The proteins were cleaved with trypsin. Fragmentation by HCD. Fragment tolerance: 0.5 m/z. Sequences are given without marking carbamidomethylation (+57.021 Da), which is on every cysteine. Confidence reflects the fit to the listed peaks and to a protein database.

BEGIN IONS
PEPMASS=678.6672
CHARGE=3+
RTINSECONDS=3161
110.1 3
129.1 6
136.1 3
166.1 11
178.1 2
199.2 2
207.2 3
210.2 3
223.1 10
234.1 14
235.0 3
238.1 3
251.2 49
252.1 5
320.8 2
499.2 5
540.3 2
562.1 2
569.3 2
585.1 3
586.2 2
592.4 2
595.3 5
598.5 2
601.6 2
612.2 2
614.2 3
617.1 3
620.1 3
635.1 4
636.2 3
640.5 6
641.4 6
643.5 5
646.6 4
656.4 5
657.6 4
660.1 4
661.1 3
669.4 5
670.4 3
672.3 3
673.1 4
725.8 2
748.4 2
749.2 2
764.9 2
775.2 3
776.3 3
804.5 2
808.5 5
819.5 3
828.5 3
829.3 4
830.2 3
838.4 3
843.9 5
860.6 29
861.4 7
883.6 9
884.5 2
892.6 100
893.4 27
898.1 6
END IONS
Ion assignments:
* 892.6 = y17²⁺
* 251.2 = b2
* 234.1 = b2-NH3
* 223.1 = a2
* 883.6 = y17-H2O²⁺
* 643.5 = y11²⁺
* 656.4 = y6
* 843.9 = y16²⁺
* 585.1 = y5
* 110.1 = Imm-H
* 764.9 = y14²⁺
Best match: LHPASGADSKDWLAGPHM(ox)K
P(correct): 85%
Modifications: oxidation on M18
Calculated mass: 2032.9789 Da
Precursor mass error: +0.4 ppm
Matched intensity: 47%
Backbone bonds with an ion: 6 of 18
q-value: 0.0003
Neutral mass: 2032.980 Da
Order taken from the database: L1-H2, A4-S5, G6-D8, S9-L13, G15-K19